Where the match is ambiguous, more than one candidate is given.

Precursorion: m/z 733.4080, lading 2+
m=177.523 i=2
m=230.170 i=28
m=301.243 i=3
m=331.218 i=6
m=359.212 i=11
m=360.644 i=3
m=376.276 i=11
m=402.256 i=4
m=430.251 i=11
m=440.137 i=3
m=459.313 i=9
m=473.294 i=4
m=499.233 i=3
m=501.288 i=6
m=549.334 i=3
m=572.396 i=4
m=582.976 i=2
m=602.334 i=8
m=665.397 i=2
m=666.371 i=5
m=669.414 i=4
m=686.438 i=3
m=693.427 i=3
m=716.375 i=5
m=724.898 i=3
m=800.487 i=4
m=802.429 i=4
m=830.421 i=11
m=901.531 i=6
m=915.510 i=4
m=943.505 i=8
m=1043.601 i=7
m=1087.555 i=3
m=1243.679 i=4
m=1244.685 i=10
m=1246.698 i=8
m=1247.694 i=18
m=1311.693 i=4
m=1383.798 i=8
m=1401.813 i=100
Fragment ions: y1 +K[TMT6plex] = 376.276; b1 +[TMT6plex]-E = 359.212; b2 +A = 430.251; b3 +A = 501.288; b4 +T = 602.334; b5 +N = 716.375; b6 +N = 830.421; b7 +L = 943.505; y2-CH4SO = 459.313; y3-CH4SO = 572.396; y4-CH4SO = 686.438; y5-CH4SO = 800.487; y6-CH4SO = 901.531; y8-CH4SO = 1043.601; a1 = 331.218; a2 = 402.256; a3 = 473.294; a6 = 802.429; a7 = 915.510; prec-NH3++ = 724.898; whole tag = 230.170
Peptide call: [TMT6plex]-EAATNNLM[Oxidation]K[TMT6plex] (confident)
Elemental formula: C56[13C]8H110N14[15N]2O20S
Precursor error: +0.2 ppm
Protein: Protein phosphatase 2 scaffold subunit Abeta (PPP2R1B, A0A8I3MIK6)
Location: 586-594
Residues whose order the peaks leave open: none

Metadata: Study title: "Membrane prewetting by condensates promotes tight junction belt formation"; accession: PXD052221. Sample from Canis lupus familiaris. Sample conditions: strain: MDCK-II. The digestion used trypsin. Data acquired on Orbitrap Fusion Lumos.